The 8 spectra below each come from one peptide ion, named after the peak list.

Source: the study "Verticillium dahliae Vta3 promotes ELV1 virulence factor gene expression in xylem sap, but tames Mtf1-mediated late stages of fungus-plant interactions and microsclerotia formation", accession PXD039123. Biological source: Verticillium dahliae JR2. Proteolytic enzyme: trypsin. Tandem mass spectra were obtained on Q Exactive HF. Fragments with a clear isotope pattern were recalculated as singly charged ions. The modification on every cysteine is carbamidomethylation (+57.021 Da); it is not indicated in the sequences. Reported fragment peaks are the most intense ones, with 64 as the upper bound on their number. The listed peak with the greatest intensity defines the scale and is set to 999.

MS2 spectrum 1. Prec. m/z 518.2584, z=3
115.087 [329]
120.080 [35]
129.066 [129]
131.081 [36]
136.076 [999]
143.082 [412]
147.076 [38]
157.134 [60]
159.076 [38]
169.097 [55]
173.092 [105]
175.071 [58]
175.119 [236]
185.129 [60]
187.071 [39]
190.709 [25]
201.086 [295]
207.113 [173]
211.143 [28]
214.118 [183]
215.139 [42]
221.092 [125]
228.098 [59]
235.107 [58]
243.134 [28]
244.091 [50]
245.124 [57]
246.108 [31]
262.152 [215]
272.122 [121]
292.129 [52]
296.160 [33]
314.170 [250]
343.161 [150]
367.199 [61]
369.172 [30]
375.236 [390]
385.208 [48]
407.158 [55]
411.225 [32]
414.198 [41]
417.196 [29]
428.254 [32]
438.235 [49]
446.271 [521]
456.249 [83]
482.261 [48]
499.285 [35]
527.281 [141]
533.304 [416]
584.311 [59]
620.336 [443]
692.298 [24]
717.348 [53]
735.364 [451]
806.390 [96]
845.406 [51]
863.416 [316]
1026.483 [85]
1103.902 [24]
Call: AAAELAYGADSSALSR [99%]
Theoretical neutral mass: 1551.7529 Da
Neutral mass: 1551.753 Da
Order not shown by the fragments: none
Peak assignments:
115.087 [329] <a2>
120.080 [35] <n/a>
129.066 [129] <int(GA)>
131.081 [36] <int(SA-CO)>
136.076 [999] <imm. Y>
143.082 [412] <b2>
147.076 [38] <int(SS-CO)>
157.134 [60] <int(LA-CO)>
159.076 [38] <int(SA)>
169.097 [55] <n/a>
173.092 [105] <int(AE-CO)>
175.071 [58] <int(SS)>
175.119 [236] <y1>
185.129 [60] <int(LA)>
187.071 [39] <int(AD)>
190.709 [25] <n/a>
201.086 [295] <int(AE)>
207.113 [173] <int(AY-CO)>
211.143 [28] <n/a>
214.118 [183] <b3>
215.139 [42] <int(EL-CO)>
221.092 [125] <int(YG)>
228.098 [59] <int(SSA-H2O)>
235.107 [58] <int(AY)>
243.134 [28] <int(EL)>
244.091 [50] <int(GAD)>
245.124 [57] <y2-NH3>
246.108 [31] <int(SSA)>
262.152 [215] <y2>
272.122 [121] <int(AAE)>
292.129 [52] <int(AYG)>
296.160 [33] <int(AEL-H2O)>
314.170 [250] <int(AEL)>
343.161 [150] <b4>
367.199 [61] <n/a>
369.172 [30] <n/a>
375.236 [390] <y3>
385.208 [48] <int(AAEL)>
407.158 [55] <int(YGAD)>
411.225 [32] <n/a>
414.198 [41] <n/a>
417.196 [29] <n/a>
428.254 [32] <a5>
438.235 [49] <b5-H2O>
446.271 [521] <y4>
456.249 [83] <b5>
482.261 [48] <n/a>
499.285 [35] <a6>
527.281 [141] <b6>
533.304 [416] <y5>
584.311 [59] <n/a>
620.336 [443] <y6>
692.298 [24] <n/a>
717.348 [53] <y7-H2O>
735.364 [451] <y7>
806.390 [96] <y8>
845.406 [51] <y9-H2O>
863.416 [316] <y9>
1026.483 [85] <y10>
1103.902 [24] <n/a>

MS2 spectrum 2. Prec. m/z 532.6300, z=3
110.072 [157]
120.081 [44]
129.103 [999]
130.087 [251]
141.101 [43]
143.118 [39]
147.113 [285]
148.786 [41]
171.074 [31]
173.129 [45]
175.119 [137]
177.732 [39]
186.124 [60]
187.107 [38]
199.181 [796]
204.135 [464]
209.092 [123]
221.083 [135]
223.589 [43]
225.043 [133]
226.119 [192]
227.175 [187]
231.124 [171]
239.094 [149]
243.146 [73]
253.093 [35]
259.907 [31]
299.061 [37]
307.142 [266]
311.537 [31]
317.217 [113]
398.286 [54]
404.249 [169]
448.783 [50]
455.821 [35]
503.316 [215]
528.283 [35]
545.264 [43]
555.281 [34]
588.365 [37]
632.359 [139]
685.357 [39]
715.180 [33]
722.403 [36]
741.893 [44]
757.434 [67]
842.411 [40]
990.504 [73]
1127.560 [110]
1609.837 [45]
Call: ILNKHDDKEVSLGK [99%]
Theoretical neutral mass: 1594.8679 Da
Source protein: 26S proteasome regulatory subunit 8 homolog (BJF96_g541, A0A2J8D8Q1)
Protein positions: 373-386
Neutral mass: 1594.868 Da
Order not shown by the fragments: N3-K4, D6-K8
Peak assignments:
110.072 [157] <imm. H>
120.081 [44] <n/a>
129.103 [999] <y1-H2O>
130.087 [251] <y1-NH3>
141.101 [43] <n/a>
143.118 [39] <n/a>
147.113 [285] <y1>
148.786 [41] <n/a>
171.074 [31] <n/a>
173.129 [45] <n/a>
175.119 [137] <n/a>
177.732 [39] <n/a>
186.124 [60] <y2-H2O>
187.107 [38] <y2-NH3>
199.181 [796] <a2>
204.135 [464] <y2>
209.092 [123] <n/a>
221.083 [135] <n/a>
223.589 [43] <n/a>
225.043 [133] <n/a>
226.119 [192] <n/a>
227.175 [187] <b2>
231.124 [171] <n/a>
239.094 [149] <n/a>
243.146 [73] <int(NK)>
253.093 [35] <int(HD)>
259.907 [31] <n/a>
299.061 [37] <n/a>
307.142 [266] <n/a>
311.537 [31] <n/a>
317.217 [113] <y3>
398.286 [54] <n/a>
404.249 [169] <y4>
448.783 [50] <n/a>
455.821 [35] <n/a>
503.316 [215] <y5>
528.283 [35] <n/a>
545.264 [43] <n/a>
555.281 [34] <y10-H2O 2+>
588.365 [37] <b5-H2O>
632.359 [139] <y6>
685.357 [39] <y12 2+>
715.180 [33] <n/a>
722.403 [36] <n/a>
741.893 [44] <y13 2+>
757.434 [67] <n/a>
842.411 [40] <n/a>
990.504 [73] <y9>
1127.560 [110] <y10>
1609.837 [45] <n/a>

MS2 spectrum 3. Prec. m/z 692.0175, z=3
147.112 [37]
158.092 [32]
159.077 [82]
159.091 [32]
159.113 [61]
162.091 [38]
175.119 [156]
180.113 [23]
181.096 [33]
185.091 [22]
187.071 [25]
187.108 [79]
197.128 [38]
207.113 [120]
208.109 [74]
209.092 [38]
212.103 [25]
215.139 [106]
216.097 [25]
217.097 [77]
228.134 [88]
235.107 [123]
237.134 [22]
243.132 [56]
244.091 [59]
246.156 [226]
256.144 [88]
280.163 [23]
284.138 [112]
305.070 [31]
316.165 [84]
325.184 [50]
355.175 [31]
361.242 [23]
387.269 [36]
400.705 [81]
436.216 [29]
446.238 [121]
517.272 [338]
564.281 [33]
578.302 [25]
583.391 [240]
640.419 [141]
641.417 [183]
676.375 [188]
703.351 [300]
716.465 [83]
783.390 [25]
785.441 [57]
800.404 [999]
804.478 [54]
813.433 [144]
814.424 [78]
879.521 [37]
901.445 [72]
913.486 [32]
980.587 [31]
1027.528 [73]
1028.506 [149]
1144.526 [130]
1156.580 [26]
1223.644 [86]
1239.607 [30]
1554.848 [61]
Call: QPVQQLHVDQTPWAAEAR [99%]
Theoretical neutral mass: 2073.0392 Da
Neutral mass: 2073.031 Da
Order not shown by the fragments: Q1-V3, Q4-V8, D9-Q10, A15-E16
Peak assignments:
147.112 [37] <n/a>
158.092 [32] <y1-NH3>
159.077 [82] <n/a>
159.091 [32] <imm. W>
159.113 [61] <n/a>
162.091 [38] <n/a>
175.119 [156] <y1>
180.113 [23] <n/a>
181.096 [33] <n/a>
185.091 [22] <n/a>
187.071 [25] <n/a>
187.108 [79] <n/a>
197.128 [38] <int(PV)>
207.113 [120] <n/a>
208.109 [74] <b2-H2O>
209.092 [38] <b2-NH3>
212.103 [25] <n/a>
215.139 [106] <n/a>
216.097 [25] <int(DQ-CO)>
217.097 [77] <n/a>
228.134 [88] <int(VQ)>
235.107 [123] <n/a>
237.134 [22] <int(HV)>
243.132 [56] <n/a>
244.091 [59] <int(DQ)>
246.156 [226] <y2>
256.144 [88] <int(PW-CO)>
280.163 [23] <n/a>
284.138 [112] <int(PW)>
305.070 [31] <n/a>
316.165 [84] <n/a>
325.184 [50] <b3>
355.175 [31] <int(PWA)>
361.242 [23] <n/a>
387.269 [36] <n/a>
400.705 [81] <y7 2+>
436.216 [29] <b4-NH3>
446.238 [121] <y4>
517.272 [338] <y5>
564.281 [33] <b5-NH3>
578.302 [25] <b10-H2O 2+>
583.391 [240] <n/a>
640.419 [141] <n/a>
641.417 [183] <n/a>
676.375 [188] <b6-H2O>
703.351 [300] <y6>
716.465 [83] <n/a>
783.390 [25] <n/a>
785.441 [57] <n/a>
800.404 [999] <y7>
804.478 [54] <n/a>
813.433 [144] <b7-H2O>
814.424 [78] <b7-NH3>
879.521 [37] <n/a>
901.445 [72] <y8>
913.486 [32] <b8-NH3>
980.587 [31] <n/a>
1027.528 [73] <b9-H2O>
1028.506 [149] <b9-NH3>
1144.526 [130] <y10>
1156.580 [26] <b10-NH3>
1223.644 [86] <n/a>
1239.607 [30] <n/a>
1554.848 [61] <n/a>

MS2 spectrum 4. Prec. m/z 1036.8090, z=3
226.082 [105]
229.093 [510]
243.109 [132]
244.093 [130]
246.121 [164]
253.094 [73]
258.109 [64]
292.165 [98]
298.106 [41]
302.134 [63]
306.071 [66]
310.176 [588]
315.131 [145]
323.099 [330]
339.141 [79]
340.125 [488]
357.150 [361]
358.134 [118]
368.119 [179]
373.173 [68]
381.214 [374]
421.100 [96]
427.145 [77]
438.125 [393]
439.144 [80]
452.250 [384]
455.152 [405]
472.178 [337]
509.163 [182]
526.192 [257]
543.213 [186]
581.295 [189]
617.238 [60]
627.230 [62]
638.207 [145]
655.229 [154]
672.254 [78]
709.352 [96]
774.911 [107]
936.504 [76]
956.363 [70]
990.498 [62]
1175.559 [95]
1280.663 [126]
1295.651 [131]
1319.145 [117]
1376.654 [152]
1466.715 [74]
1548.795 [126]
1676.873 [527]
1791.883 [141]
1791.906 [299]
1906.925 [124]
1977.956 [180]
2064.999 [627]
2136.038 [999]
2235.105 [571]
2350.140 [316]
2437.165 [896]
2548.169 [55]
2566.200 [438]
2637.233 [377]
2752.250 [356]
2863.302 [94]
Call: NNQDAESDVASADDQPRPYVNLQEAAYK [99%]
Theoretical neutral mass: 3107.4068 Da
Source protein: Eisosome protein 1 protein (BJF96_g1414, A0A2J8F735)
Protein positions: 333-360
Neutral mass: 3107.405 Da
Order not shown by the fragments: P16-R17, P18-L22, Y27-K28
Peak assignments:
226.082 [105] <n/a>
229.093 [510] <b2>
243.109 [132] <int(NQ)>
244.093 [130] <int(QD)>
246.121 [164] <n/a>
253.094 [73] <n/a>
258.109 [64] <int(QE)>
292.165 [98] <y2-H2O>
298.106 [41] <n/a>
302.134 [63] <int(SDV)>
306.071 [66] <n/a>
310.176 [588] <y2>
315.131 [145] <int(QDA)>
323.099 [330] <n/a>
339.141 [79] <b3-H2O>
340.125 [488] <b3-NH3>
357.150 [361] <b3>
358.134 [118] <int(NQD)>
368.119 [179] <n/a>
373.173 [68] <int(SDVA)>
381.214 [374] <y3>
421.100 [96] <n/a>
427.145 [77] <n/a>
438.125 [393] <n/a>
439.144 [80] <n/a>
452.250 [384] <y4>
455.152 [405] <b4-NH3>
472.178 [337] <b4>
509.163 [182] <n/a>
526.192 [257] <b5-NH3>
543.213 [186] <b5>
581.295 [189] <y5>
617.238 [60] <n/a>
627.230 [62] <n/a>
638.207 [145] <n/a>
655.229 [154] <b6-NH3>
672.254 [78] <b6>
709.352 [96] <y6>
774.911 [107] <y13 2+>
936.504 [76] <n/a>
956.363 [70] <b9-NH3>
990.498 [62] <n/a>
1175.559 [95] <y21 2+>
1280.663 [126] <n/a>
1295.651 [131] <y11>
1319.145 [117] <n/a>
1376.654 [152] <y25 2+>
1466.715 [74] <n/a>
1548.795 [126] <n/a>
1676.873 [527] <y14>
1791.883 [141] <n/a>
1791.906 [299] <y15>
1906.925 [124] <y16>
1977.956 [180] <y17>
2064.999 [627] <y18>
2136.038 [999] <y19>
2235.105 [571] <y20>
2350.140 [316] <y21>
2437.165 [896] <y22>
2548.169 [55] <y23-H2O>
2566.200 [438] <y23>
2637.233 [377] <y24>
2752.250 [356] <y25>
2863.302 [94] <y26-NH3>

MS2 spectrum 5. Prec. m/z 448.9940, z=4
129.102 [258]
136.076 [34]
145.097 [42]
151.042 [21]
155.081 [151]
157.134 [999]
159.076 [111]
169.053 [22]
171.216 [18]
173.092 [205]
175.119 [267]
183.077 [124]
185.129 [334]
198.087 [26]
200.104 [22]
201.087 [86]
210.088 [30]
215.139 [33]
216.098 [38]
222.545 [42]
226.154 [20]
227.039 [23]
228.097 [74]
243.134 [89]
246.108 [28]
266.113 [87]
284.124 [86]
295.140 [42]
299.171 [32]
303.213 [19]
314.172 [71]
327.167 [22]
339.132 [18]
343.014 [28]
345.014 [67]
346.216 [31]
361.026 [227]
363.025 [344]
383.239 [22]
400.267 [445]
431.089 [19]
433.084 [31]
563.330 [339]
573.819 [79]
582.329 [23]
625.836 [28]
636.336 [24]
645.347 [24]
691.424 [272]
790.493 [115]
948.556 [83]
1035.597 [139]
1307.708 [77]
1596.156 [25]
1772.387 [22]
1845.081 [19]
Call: ALEATGSQSGTVKYPKR [99%]
Theoretical neutral mass: 1791.9479 Da
Source protein: Peptidyl-prolyl cis-trans isomerase (BJF96_g9547, A0A2J8BQY5)
Protein positions: 157-173
Neutral mass: 1791.947 Da
Order not shown by the fragments: A1-L2, A4-T5, G6-S7, G10-T11
Peak assignments:
129.102 [258] <n/a>
136.076 [34] <imm. Y>
145.097 [42] <int(AT-CO)>
151.042 [21] <n/a>
155.081 [151] <int(AT-H2O)>
157.134 [999] <a2>
159.076 [111] <int(TG)>
169.053 [22] <n/a>
171.216 [18] <n/a>
173.092 [205] <int(AT)>
175.119 [267] <y1>
183.077 [124] <int(EA-H2O)>
185.129 [334] <b2>
198.087 [26] <int(SQ-H2O)>
200.104 [22] <n/a>
201.087 [86] <int(EA)>
210.088 [30] <n/a>
215.139 [33] <int(LE-CO)>
216.098 [38] <int(SQ)>
222.545 [42] <n/a>
226.154 [20] <int(PK)>
227.039 [23] <n/a>
228.097 [74] <int(TGS-H2O)>
243.134 [89] <int(LE)>
246.108 [28] <int(TGS)>
266.113 [87] <n/a>
284.124 [86] <n/a>
295.140 [42] <n/a>
299.171 [32] <n/a>
303.213 [19] <y2>
314.172 [71] <b3>
327.167 [22] <n/a>
339.132 [18] <n/a>
343.014 [28] <n/a>
345.014 [67] <n/a>
346.216 [31] <y5 2+>
361.026 [227] <n/a>
363.025 [344] <n/a>
383.239 [22] <y3-NH3>
400.267 [445] <y3>
431.089 [19] <n/a>
433.084 [31] <n/a>
563.330 [339] <y4>
573.819 [79] <y10-NH3 2+>
582.329 [23] <y10 2+>
625.836 [28] <n/a>
636.336 [24] <n/a>
645.347 [24] <y12-H2O 2+>
691.424 [272] <y5>
790.493 [115] <y6>
948.556 [83] <y8>
1035.597 [139] <y9>
1307.708 [77] <y12>
1596.156 [25] <n/a>
1772.387 [22] <n/a>
1845.081 [19] <n/a>

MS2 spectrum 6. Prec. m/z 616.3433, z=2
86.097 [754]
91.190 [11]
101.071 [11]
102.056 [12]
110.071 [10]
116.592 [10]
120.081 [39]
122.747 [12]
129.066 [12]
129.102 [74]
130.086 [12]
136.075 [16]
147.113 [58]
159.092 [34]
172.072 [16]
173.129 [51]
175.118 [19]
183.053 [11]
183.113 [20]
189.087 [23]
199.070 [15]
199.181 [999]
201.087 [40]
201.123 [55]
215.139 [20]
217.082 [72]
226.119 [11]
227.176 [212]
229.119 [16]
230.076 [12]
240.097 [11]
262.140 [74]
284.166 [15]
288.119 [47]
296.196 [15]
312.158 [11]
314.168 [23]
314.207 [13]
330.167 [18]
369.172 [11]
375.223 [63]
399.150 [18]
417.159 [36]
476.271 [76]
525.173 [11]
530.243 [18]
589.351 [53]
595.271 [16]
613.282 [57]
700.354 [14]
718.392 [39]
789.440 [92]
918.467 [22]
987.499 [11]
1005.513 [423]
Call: LISEAELTLDK [99%]
Theoretical neutral mass: 1230.6707 Da
Neutral mass: 1230.672 Da
Order not shown by the fragments: none
Peak assignments:
86.097 [754] <imm. L/I>
91.190 [11] <n/a>
101.071 [11] <n/a>
102.056 [12] <imm. E>
110.071 [10] <n/a>
116.592 [10] <n/a>
120.081 [39] <n/a>
122.747 [12] <n/a>
129.066 [12] <n/a>
129.102 [74] <y1-H2O>
130.086 [12] <y1-NH3>
136.075 [16] <n/a>
147.113 [58] <y1>
159.092 [34] <n/a>
172.072 [16] <n/a>
173.129 [51] <int(IS-CO)>
175.118 [19] <n/a>
183.053 [11] <n/a>
183.113 [20] <int(IS-H2O)>
189.087 [23] <int(SE-CO)>
199.070 [15] <int(SE-H2O)>
199.181 [999] <a2>
201.087 [40] <int(EA)>
201.123 [55] <int(IS)>
215.139 [20] <int(LT)>
217.082 [72] <int(SE)>
226.119 [11] <n/a>
227.176 [212] <b2>
229.119 [16] <int(LD)>
230.076 [12] <n/a>
240.097 [11] <n/a>
262.140 [74] <y2>
284.166 [15] <n/a>
288.119 [47] <int(SEA)>
296.196 [15] <b3-H2O>
312.158 [11] <int(ISE-H2O)>
314.168 [23] <int(AEL)>
314.207 [13] <b3>
330.167 [18] <int(ISE)>
369.172 [11] <n/a>
375.223 [63] <y3>
399.150 [18] <n/a>
417.159 [36] <int(SEAE)>
476.271 [76] <y4>
525.173 [11] <n/a>
530.243 [18] <n/a>
589.351 [53] <y5>
595.271 [16] <n/a>
613.282 [57] <n/a>
700.354 [14] <n/a>
718.392 [39] <y6>
789.440 [92] <y7>
918.467 [22] <y8>
987.499 [11] <y9-H2O>
1005.513 [423] <y9>

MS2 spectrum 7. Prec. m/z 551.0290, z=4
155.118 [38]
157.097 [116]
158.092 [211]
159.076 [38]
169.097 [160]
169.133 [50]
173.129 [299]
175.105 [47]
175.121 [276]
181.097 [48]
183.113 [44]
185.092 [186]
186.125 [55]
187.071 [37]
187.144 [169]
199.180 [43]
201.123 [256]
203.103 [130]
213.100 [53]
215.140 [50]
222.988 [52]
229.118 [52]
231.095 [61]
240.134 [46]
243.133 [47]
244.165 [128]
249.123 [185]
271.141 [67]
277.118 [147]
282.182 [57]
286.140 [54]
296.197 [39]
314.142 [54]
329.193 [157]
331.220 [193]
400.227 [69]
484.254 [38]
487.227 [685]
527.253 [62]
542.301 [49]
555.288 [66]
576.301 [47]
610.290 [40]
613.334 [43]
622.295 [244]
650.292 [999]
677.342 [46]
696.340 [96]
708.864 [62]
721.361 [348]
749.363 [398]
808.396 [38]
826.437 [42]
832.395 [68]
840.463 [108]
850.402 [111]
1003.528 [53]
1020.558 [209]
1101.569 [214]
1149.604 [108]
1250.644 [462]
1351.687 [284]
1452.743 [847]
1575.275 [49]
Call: TGRGDYVTTTEYLNAVERR [99%]
Theoretical neutral mass: 2200.0873 Da
Source protein: Isocitrate dehydrogenase [NADP] (BJF96_g7104, A0A2J8E5U6)
Protein positions: 441-459
Neutral mass: 2200.087 Da
Order not shown by the fragments: T1-G2, G4-D5, Y12-E17
Peak assignments:
155.118 [38] <n/a>
157.097 [116] <n/a>
158.092 [211] <b3 2+>
159.076 [38] <b2>
169.097 [160] <n/a>
169.133 [50] <n/a>
173.129 [299] <int(VT-CO)>
175.105 [47] <n/a>
175.121 [276] <y1>
181.097 [48] <n/a>
183.113 [44] <int(VT-H2O)>
185.092 [186] <int(TT-H2O)>
186.125 [55] <n/a>
187.071 [37] <n/a>
187.144 [169] <n/a>
199.180 [43] <n/a>
201.123 [256] <int(VT)>
203.103 [130] <int(TT)>
213.100 [53] <n/a>
215.140 [50] <n/a>
222.988 [52] <n/a>
229.118 [52] <int(VE)>
231.095 [61] <int(TE)>
240.134 [46] <n/a>
243.133 [47] <n/a>
244.165 [128] <n/a>
249.123 [185] <n/a>
271.141 [67] <n/a>
277.118 [147] <n/a>
282.182 [57] <n/a>
286.140 [54] <n/a>
296.197 [39] <n/a>
314.142 [54] <n/a>
329.193 [157] <n/a>
331.220 [193] <y2>
400.227 [69] <n/a>
484.254 [38] <n/a>
487.227 [685] <b5>
527.253 [62] <n/a>
542.301 [49] <y4-NH3>
555.288 [66] <n/a>
576.301 [47] <n/a>
610.290 [40] <n/a>
613.334 [43] <y5-NH3>
622.295 [244] <a6>
650.292 [999] <b6>
677.342 [46] <n/a>
696.340 [96] <n/a>
708.864 [62] <n/a>
721.361 [348] <a7>
749.363 [398] <b7>
808.396 [38] <n/a>
826.437 [42] <n/a>
832.395 [68] <b8-H2O>
840.463 [108] <y7-NH3>
850.402 [111] <b8>
1003.528 [53] <y8-NH3>
1020.558 [209] <y8>
1101.569 [214] <n/a>
1149.604 [108] <y9>
1250.644 [462] <y10>
1351.687 [284] <y11>
1452.743 [847] <y12>
1575.275 [49] <n/a>

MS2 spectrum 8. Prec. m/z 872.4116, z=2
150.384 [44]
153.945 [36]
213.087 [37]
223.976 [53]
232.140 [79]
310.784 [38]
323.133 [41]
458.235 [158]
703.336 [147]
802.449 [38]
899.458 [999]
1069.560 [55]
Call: [Acetyl]-STQDNSGIPVSSAPEGR [90%]
Theoretical neutral mass: 1742.8071 Da
Neutral mass: 1742.809 Da
Order not shown by the fragments: S1-S6, G7-I8, P9-V10, S11-A13, P14-E15, G16-R17
Peak assignments:
150.384 [44] <n/a>
153.945 [36] <n/a>
213.087 [37] <b2-H2O>
223.976 [53] <n/a>
232.140 [79] <y2>
310.784 [38] <n/a>
323.133 [41] <n/a>
458.235 [158] <y4>
703.336 [147] <y7>
802.449 [38] <n/a>
899.458 [999] <y9>
1069.560 [55] <y11>